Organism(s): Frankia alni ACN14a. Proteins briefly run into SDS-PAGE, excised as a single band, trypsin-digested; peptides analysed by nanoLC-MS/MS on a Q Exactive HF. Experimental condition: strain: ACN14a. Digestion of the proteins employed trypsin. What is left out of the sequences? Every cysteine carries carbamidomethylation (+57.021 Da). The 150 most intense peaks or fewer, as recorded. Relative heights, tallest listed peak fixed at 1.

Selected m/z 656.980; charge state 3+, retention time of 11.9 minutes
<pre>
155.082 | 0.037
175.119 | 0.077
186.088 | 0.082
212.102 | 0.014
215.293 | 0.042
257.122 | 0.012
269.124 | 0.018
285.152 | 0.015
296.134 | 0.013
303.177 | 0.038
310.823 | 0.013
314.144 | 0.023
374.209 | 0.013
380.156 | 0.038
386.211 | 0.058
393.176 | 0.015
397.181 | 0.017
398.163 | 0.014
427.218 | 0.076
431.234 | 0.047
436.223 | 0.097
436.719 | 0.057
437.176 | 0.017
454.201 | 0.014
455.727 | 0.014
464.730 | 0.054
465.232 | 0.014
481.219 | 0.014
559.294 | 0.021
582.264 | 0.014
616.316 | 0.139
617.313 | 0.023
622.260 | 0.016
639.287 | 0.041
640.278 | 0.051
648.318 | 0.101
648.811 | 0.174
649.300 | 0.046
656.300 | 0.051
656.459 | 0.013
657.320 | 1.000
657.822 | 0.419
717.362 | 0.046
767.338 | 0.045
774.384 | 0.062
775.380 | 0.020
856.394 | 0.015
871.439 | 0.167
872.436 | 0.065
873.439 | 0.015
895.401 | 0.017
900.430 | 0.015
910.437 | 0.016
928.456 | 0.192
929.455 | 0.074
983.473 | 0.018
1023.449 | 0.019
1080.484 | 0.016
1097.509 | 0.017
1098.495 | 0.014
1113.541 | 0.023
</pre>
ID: QGAGTGQGAGAGQGPGTGQGAGAR
Reliability: confident
Runners-up: nothing close
Molecular formula: C76H125N31O31 | Monoisotopic mass: 1967.9158 Da | Matched intensity: 44% | Bond coverage: 14 of 23 | Organism: Frankia alni | Neutral mass: 1967.918 Da | Residues whose order the peaks leave open: Q1-G2, T5-A11, G12-Q13, G22-A23
Ions assigned: internal-GP 155.082, y1 175.119, b2 186.088, internal-GPG 212.102, b3 257.122, b4-H2O 296.134, y3 303.177, b4 314.144, y4 374.209, b5-H2O 397.181, b5-NH3 398.163, y10-H2O^2 427.218, y5 431.234, y10^2 436.223, b6-H2O 454.201, y11-H2O^2 455.727, y11^2 464.730, y11^2 iso1 465.232, y6 559.294, b7-H2O 582.264, y7 616.316, y7 iso1 617.313, b8-H2O 639.287, b8-NH3 640.278, y8 717.362, b10-H2O 767.338, y9 774.384, b11 856.394, y10 871.439, y10 iso1 872.436, y10 iso2 873.439, b12-H2O 895.401, y11-H2O 910.437, y11 928.456, y11 iso1 929.455, b13-H2O 1023.449, b14-H2O 1080.484, b14 1098.495, y13 1113.541